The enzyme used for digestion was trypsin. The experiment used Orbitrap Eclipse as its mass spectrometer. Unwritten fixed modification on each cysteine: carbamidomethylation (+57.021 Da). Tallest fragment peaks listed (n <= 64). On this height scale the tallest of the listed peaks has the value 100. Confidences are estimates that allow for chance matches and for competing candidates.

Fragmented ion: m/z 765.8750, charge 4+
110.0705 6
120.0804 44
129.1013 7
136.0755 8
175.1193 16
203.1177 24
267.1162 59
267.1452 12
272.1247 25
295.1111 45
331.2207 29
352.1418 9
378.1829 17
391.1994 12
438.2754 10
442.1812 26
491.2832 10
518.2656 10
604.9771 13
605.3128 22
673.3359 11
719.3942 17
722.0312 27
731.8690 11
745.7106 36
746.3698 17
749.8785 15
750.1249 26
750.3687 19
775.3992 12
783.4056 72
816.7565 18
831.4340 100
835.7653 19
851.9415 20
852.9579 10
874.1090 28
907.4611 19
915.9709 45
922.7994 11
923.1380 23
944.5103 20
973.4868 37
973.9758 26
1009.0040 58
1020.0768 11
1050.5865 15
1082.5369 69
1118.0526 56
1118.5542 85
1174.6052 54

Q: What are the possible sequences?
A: M(+15.99)FFDGVLAFADQHQQQAEATLHLDRR
How sure: almost certain, 99%

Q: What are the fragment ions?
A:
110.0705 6 imm H
120.0804 44 imm F
129.1013 7 ?
136.0755 8 ?
175.1193 16 y(1)
203.1177 24 ?
267.1162 59 a(2)
267.1452 12 ?
272.1247 25 internal DGV
295.1111 45 b(2)
331.2207 29 y(2)
352.1418 9 ?
378.1829 17 b(3)-CH4SO
391.1994 12 ?
438.2754 10 ?
442.1812 26 b(3)
491.2832 10 y(8)++
518.2656 10 ?
604.9771 13 ?
605.3128 22 ?
673.3359 11 ?
719.3942 17 ?
722.0312 27 y(18)+++
731.8690 11 ?
745.7106 36 y(19)+++
746.3698 17 ?
749.8785 15 p-CH4SO++++
750.1249 26 p-CH4SO++++ isotope
750.3687 19 ?
775.3992 12 ?
783.4056 72 y(13)++
816.7565 18 ?
831.4340 100 ?
835.7653 19 ?
851.9415 20 y(14)++
852.9579 10 ?
874.1090 28 ?
907.4611 19 y(15)-NH3++
915.9709 45 y(15)++
922.7994 11 y(24)+++
923.1380 23 y(24)+++ isotope
944.5103 20 ?
973.4868 37 y(16)++
973.9758 26 ?
1009.0040 58 y(17)++
1020.0768 11 ?
1050.5865 15 ?
1082.5369 69 y(18)++
1118.0526 56 y(19)++
1118.5542 85 y(19)++ isotope
1174.6052 54 y(20)++

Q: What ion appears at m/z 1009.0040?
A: That's y(17)++ at m/z 1009.0040, in other words the last 17 residues (ADQHQQQAEATLHLDRR), charge 2+.